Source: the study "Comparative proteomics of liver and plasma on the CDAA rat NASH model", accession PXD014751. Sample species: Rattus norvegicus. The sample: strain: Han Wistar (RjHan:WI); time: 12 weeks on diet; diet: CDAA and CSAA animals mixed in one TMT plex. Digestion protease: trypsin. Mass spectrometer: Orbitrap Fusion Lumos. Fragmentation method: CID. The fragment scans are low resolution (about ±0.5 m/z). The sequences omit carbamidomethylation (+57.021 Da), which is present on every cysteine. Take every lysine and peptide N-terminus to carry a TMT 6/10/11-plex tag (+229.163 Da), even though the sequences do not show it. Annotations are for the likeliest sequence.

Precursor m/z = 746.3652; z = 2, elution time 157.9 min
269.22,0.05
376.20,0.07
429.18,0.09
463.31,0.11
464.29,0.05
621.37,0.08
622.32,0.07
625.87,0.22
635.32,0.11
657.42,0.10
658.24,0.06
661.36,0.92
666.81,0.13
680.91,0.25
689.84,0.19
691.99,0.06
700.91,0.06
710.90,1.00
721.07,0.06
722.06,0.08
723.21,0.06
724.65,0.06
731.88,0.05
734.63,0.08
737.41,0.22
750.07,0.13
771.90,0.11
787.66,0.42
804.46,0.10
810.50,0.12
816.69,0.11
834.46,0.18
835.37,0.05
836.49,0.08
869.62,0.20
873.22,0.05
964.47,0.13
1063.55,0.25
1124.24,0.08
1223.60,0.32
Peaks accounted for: 269.22 y2, 429.18 y3, 657.42 b4, 804.46 b5, 964.47 b6, 1063.55 b7, 1223.60 b8, 680.91 b9^2, 737.41 precursor-H2O^2
Best candidate: LAENFCVCHL, 99%
PTMs: only the fixed ones
Formula: C62[13C]4H103N16[15N]O18S2
Monoisotopic mass: 1490.7213 Da
Backbone bonds with an ion: 6 of 9
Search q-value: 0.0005
Source protein: Adenylate kinase 2, mitochondrial (Ak2, P29410)
Residues: 35-44
Organism: Rattus norvegicus
Neutral mass: 1490.716 Da
Order not shown by the fragments: L1-N4